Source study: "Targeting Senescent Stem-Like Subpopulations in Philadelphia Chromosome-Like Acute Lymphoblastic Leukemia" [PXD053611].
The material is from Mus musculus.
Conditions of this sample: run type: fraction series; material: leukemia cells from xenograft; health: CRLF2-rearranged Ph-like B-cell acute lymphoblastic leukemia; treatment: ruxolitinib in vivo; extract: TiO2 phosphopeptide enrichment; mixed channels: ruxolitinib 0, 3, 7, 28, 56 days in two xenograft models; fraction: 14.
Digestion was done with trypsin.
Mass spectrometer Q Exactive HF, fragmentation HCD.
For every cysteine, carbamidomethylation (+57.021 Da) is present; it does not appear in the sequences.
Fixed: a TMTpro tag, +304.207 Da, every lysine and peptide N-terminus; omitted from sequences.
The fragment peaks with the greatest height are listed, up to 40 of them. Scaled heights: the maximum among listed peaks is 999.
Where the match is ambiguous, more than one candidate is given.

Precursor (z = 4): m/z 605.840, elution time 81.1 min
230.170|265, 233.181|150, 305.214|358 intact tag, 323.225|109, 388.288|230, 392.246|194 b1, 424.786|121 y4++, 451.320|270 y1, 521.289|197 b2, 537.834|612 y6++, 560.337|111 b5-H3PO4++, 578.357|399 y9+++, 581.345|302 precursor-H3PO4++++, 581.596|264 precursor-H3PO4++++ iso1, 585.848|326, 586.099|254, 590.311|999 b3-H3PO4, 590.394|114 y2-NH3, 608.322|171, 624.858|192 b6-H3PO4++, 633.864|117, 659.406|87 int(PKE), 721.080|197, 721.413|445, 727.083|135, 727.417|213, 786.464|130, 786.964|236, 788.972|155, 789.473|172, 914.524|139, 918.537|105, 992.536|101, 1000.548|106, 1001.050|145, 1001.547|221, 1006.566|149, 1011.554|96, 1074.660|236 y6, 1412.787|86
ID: SES(ph)PKEPEQLRK, confident, 99%
Calculated mass: 2419.3294 Da
Bonds covered: 6 of 11
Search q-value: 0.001
Protein: Heterogeneous nuclear ribonucleoprotein A1 (Hnrnpa1, P49312)
Measured neutral mass: 2419.331 Da
Order not shown by the fragments: P4-E6, P7-E8, Q9-R11